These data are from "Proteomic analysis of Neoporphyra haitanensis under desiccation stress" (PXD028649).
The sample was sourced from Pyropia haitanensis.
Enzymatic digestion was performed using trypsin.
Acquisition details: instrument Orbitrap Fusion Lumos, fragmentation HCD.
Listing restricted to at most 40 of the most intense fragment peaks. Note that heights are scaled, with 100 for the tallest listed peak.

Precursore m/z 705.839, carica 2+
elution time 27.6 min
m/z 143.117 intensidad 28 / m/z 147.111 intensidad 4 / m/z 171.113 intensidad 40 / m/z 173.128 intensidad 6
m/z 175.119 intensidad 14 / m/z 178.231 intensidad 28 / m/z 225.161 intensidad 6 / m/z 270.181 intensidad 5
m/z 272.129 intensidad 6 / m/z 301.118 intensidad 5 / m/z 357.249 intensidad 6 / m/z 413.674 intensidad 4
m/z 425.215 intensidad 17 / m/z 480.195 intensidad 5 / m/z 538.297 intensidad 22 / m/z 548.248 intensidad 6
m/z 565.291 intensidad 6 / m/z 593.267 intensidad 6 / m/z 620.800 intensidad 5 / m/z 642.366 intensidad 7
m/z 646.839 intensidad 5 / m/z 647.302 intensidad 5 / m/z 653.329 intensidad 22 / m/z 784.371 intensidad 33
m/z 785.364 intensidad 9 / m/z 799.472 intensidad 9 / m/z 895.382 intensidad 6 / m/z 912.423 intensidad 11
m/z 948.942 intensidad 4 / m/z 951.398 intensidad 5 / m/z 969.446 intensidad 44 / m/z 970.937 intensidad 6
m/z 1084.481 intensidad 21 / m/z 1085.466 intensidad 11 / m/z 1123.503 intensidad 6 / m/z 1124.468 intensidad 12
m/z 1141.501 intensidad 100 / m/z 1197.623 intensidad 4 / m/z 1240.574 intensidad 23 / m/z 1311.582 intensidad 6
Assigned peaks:
175.119 → y1
425.215 → y3
538.297 → y4
653.329 → y5
784.371 → y6
912.423 → y7
969.446 → y8
1084.481 → y9
1141.501 → y10
1240.574 → y11
1311.582 → y12
171.113 → b2
270.181 → b3
895.382 → y7-NH3
1123.503 → y10-H2O
1124.468 → y10-NH3
647.302 → y12-H2O++
143.117 → a2
Match: VAVGDGQMDIYSR - 0.99
PTMs: none
Chemical formula: C59H95N17O21S
Calculated mass: 1409.6609 Da
Share of listed intensity explained: 73%
Bonds covered: 11 of 12
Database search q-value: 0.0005
From protein: Uncharacterized protein (I4F81_006046, A0ACC3BZM7)
Residues: 2-14
Observed mass: 1409.663 Da